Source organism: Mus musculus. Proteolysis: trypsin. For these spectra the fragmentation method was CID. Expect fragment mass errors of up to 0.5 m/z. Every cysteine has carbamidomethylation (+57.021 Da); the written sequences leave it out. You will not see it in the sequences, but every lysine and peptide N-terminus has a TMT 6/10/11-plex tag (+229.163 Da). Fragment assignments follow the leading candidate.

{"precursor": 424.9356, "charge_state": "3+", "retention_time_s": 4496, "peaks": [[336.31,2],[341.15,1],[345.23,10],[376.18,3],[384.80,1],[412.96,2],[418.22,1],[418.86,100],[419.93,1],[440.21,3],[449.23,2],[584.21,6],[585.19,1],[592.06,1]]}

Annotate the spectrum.
376.18: y1
345.23: y4(2+)
584.21: b3
449.23: b6(2+)
440.21: b6-18(2+)
418.86: parent-18(3+)
585.19: b3+i

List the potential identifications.
IQLPSEK
Certainty: 90%

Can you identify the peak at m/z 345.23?
The m/z 345.23 peak is y4(2+), meaning the last 4 residues (PSEK), charge 2+.